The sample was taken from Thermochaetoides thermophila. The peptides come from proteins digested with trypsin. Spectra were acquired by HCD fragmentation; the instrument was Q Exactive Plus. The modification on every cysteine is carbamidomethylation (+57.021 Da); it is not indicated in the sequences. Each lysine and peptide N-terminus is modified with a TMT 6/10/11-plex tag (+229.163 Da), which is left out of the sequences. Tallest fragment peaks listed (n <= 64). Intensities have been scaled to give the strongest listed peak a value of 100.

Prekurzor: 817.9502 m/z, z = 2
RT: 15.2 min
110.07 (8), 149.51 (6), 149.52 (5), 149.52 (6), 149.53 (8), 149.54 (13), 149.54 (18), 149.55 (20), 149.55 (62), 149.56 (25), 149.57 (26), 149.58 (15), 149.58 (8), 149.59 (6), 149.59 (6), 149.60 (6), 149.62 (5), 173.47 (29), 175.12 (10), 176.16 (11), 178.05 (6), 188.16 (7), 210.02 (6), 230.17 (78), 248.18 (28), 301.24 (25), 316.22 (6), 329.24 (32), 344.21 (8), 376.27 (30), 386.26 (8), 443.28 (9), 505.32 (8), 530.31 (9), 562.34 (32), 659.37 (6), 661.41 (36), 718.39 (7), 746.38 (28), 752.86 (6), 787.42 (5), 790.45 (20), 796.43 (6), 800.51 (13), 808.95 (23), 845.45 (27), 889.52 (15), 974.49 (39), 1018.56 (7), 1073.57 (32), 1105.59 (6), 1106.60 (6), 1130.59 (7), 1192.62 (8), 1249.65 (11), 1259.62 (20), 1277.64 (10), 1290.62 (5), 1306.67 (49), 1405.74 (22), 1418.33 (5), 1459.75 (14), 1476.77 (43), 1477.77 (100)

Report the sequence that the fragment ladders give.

With a charge of 2+, the precursor at m/z 817.9502 amounts to 1633.886 Da as a neutral molecule.

y series, C-terminal end first, starting from the mass of water plus a proton (19.018):
y1 376.27: +357.25 = K(+229.16)
y2 505.32: +129.05 = E
y3 562.34: +57.02 = G
y4 661.41: +99.07 = V
y5 790.45: +129.04 = E
y6 889.52: +99.07 = V
y7 1018.56: +129.04 = E
y8 1105.59: +87.03 = S
y9 1192.62: +87.03 = S
y10 1249.65: +57.03 = G
y11 1306.67: +57.02 = G
MH+ minus the last y ion: 328.22 = V with the terminal +229.16

b series | from N-terminus | start H+ (1.007):
b1 329.24: +328.23 = V with the terminal +229.16
b2 386.26: +57.02 = G
b3 443.28: +57.02 = G
b4 530.31: +87.03 = S
b6 746.38: +216.07 = a gap that fits D + T, or E + S (order open)
b7 845.45: +99.07 = V
b8 974.49: +129.04 = E
b9 1073.57: +99.08 = V
b10 1130.59: +57.02 = G
b11 1259.62: +129.03 = E
Difference between MH+ less water and the last b ion: 357.26 = K(+229.16)

Matched to VGGSSEVEVGEK, 1633.893 Da calc.

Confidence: high
Peak assignments:
m/z 230.17: tag ion
m/z 301.24: a(1)
m/z 329.24: b(1)
m/z 376.27: y(1)
m/z 386.26: b(2)
m/z 443.28: b(3)
m/z 505.32: y(2)
m/z 530.31: b(4)
m/z 562.34: y(3)
m/z 661.41: y(4)
m/z 718.39: a(6)
m/z 746.38: b(6)
m/z 790.45: y(5)
m/z 808.95: precursor-H2O++
m/z 845.45: b(7)
m/z 889.52: y(6)
m/z 974.49: b(8)
m/z 1018.56: y(7)
m/z 1073.57: b(9)
m/z 1105.59: y(8)
m/z 1106.60: y(8) M+1
m/z 1130.59: b(10)
m/z 1192.62: y(9)
m/z 1249.65: y(10)
m/z 1259.62: b(11)
m/z 1306.67: y(11)